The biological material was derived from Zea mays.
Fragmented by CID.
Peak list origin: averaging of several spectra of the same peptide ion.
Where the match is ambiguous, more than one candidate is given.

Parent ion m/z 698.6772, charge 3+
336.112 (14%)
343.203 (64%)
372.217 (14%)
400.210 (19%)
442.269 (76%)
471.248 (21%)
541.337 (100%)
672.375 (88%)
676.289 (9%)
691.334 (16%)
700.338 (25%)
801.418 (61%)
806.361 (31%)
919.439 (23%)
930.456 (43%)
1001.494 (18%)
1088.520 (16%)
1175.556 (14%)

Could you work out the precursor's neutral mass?
With 1.00728 as the proton mass, (m/z − 1.00728) × 3 = 2093.010 Da.

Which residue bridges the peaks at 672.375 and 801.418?
The step is 129.043; glutamate (E) has residue mass 129.043 and matches it.

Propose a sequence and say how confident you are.
GSALAAGYDLSSAEEMVVPAR (near certain)

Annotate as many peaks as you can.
[(336.112, "GYD internal"), (343.203, "y3+"), (372.217, "a5+"), (400.210, "b5+"), (442.269, "y4+"), (471.248, "b6+"), (541.337, "y5+"), (672.375, "y6+"), (691.334, "b8+"), (801.418, "y7+"), (806.361, "b9+"), (919.439, "b10+"), (930.456, "y8+"), (1001.494, "y9+"), (1088.520, "y10+"), (1175.556, "y11+")]